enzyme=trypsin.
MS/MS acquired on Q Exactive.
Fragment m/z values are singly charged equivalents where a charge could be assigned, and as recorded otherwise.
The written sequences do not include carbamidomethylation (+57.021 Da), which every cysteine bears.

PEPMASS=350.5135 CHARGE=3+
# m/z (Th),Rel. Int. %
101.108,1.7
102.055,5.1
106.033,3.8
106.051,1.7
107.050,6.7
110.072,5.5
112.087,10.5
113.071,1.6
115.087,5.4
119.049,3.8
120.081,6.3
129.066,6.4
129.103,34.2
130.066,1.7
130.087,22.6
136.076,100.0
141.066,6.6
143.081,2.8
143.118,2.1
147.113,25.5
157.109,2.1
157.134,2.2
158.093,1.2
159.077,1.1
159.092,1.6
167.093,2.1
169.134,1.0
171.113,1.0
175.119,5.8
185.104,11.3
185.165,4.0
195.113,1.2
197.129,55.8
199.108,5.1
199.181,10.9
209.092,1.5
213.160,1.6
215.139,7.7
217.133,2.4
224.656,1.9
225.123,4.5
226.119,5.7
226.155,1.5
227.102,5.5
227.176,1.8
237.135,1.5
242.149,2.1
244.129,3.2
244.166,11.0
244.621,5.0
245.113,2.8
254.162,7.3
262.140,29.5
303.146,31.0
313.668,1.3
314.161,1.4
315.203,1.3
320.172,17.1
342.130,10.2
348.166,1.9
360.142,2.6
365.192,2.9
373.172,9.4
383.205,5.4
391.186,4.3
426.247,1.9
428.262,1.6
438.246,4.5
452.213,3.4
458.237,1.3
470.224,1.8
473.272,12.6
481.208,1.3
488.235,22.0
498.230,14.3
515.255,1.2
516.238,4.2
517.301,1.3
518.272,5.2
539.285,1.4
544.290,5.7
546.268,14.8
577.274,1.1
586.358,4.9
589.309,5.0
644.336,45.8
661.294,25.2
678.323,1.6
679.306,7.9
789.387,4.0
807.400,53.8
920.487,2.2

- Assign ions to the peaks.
  101.108 is imm K; 102.055 is a1; 112.087 is imm R-NH3; 129.103 is y1-H2O; 130.087 is y1-NH3; 136.076 is imm Y; 147.113 is y1; 199.108 is int(PE-CO); 209.092 is int(PE-H2O); 215.139 is a2; 225.123 is b2-H2O; 227.102 is int(PE); 244.129 is y2-H2O; 244.621 is y4 2+; 245.113 is y2-NH3; 254.162 is int(RP); 262.140 is y2; 313.668 is y5-H2O 2+; 314.161 is y5-NH3 2+; 320.172 is int(YR); 342.130 is int(PED); 365.192 is int(RPE-H2O); 373.172 is y3-H2O; 383.205 is int(RPE); 391.186 is y3; 452.213 is b7 2+; 470.224 is y4-H2O; 488.235 is y4; 498.230 is int(RPED); 544.290 is b4-H2O; 546.268 is int(YRPE); 644.336 is y5; 789.387 is y6-H2O; 807.400 is y6; 920.487 is y7

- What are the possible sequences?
  ELYRPEDK - confident